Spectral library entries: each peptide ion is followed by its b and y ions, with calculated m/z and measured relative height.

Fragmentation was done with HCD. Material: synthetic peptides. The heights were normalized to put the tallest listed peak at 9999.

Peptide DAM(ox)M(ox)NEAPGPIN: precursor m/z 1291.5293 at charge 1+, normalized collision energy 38
[133.061,471] = y1+
[187.071,403] = b2+
[246.145,1276] = y2+
[334.107,3762] = b3+
[343.198,6865] = y3+
[400.219,4045] = y4+
[481.142,714] = b4+
[497.272,9999] = y5+
[568.309,904] = y6+
[595.185,285] = b5+
[724.228,582] = b6+

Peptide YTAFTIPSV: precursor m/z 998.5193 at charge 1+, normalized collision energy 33
[118.086,81] = y1+
[205.118,1976] = y2+
[265.118,5522] = b2+
[302.171,9999] = y3+
[336.155,3857] = b3+
[483.224,1587] = b4+
[584.271,2496] = b5+
[697.356,603] = b6+

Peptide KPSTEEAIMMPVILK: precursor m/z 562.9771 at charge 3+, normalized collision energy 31
[147.113,709] = y1+
[157.097,111] = b3++
[187.144,58] = y3++
[226.155,355] = b2+
[260.197,937] = y2+
[285.205,1363] = y5++
[313.187,109] = b3+
[336.664,430] = b6++
[350.725,355] = y6++
[372.182,744] = b7++
[373.281,1356] = y3+
[414.235,142] = b4+
[416.245,191] = y7++
[428.724,188] = b8++
[472.349,332] = y4+
[472.787,87] = y8++
[494.244,86] = b9++
[543.277,789] = b5+
[569.402,9262] = y5+
[608.291,73] = b11++
[637.348,32] = y11++
[672.320,2617] = b6+
[700.443,4565] = y6+
[731.388,80] = y13++
[743.357,9999] = b7+
[831.483,5893] = y7+
[856.441,4472] = b8+
[944.567,491] = y8+
[987.482,1604] = b9+
[1015.604,107] = y9+
[1118.522,205] = b10+
[1314.643,51] = b12+

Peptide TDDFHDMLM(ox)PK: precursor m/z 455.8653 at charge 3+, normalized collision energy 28
[147.113,4262] = y1+
[217.082,1590] = b2+
[244.166,4985] = y2+
[391.201,1052] = y3+
[444.209,5322] = y7++
[504.285,660] = y4+
[517.744,3945] = y8++
[575.257,4855] = y9++
[632.770,9999] = y10++
[635.326,1451] = y5+
[750.352,3955] = y6+
[887.411,1139] = y7+

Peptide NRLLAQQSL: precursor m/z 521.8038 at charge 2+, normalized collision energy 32
[132.102,3308] = y1+
[219.134,5473] = y2+
[249.163,258] = b4++
[271.151,1572] = b2+
[284.682,1158] = b5++
[347.193,848] = y3+
[348.711,1843] = b6++
[384.235,1853] = b3+
[412.741,906] = b7++
[456.257,881] = b8++
[475.251,147] = y4+
[497.319,8754] = b4+
[546.288,93] = y5+
[568.357,9511] = b5+
[696.415,9999] = b6+
[824.474,4790] = b7+
[911.506,950] = b8+

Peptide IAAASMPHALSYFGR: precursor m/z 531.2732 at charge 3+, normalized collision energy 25
[175.119,32] = y1+
[185.128,2397] = b2+
[232.140,56] = y2+
[256.166,484] = b3+
[327.203,87] = b4+
[379.209,75] = y3+
[390.197,33] = b8++
[475.746,315] = y8++
[524.272,2064] = y9++
[542.272,77] = y4+
[589.792,360] = y10++
[629.304,375] = y5+
[633.308,1448] = y11++
[668.827,1882] = y12++
[704.346,9999] = y13++
[739.864,5073] = y14++
[742.388,349] = y6+
[779.387,57] = b8+
[813.425,457] = y7+
[850.424,86] = b9+
[950.484,169] = y8+
[1047.537,1348] = y9+
[1178.578,63] = y10+
[1265.609,48] = y11+

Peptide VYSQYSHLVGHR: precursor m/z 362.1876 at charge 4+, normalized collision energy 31
[156.593,273] = y2++
[175.119,6030] = y1+
[263.139,909] = b2+
[291.180,274] = y5++
[312.178,1549] = y2+
[359.709,3918] = y6++
[369.199,7050] = y3+
[403.225,2573] = y7++
[468.268,9999] = y4+
[484.757,3164] = y8++
[548.786,287] = y9++
[581.352,7026] = y5+
[592.302,2102] = y10++
[718.411,2311] = y6+
[805.443,3003] = y7+
[968.506,1251] = y8+

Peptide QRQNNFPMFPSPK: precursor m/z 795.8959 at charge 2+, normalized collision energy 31
[147.113,1440] = y1+
[244.166,9999] = y2+
[331.198,457] = y3+
[428.250,5854] = y4+
[443.220,1140] = b7++
[508.740,505] = b8++
[575.319,1825] = y5+
[788.380,3506] = b6+
[803.412,2883] = y7+
[1016.473,2854] = b8+
[1163.542,7529] = b9+
[1347.626,3628] = b11+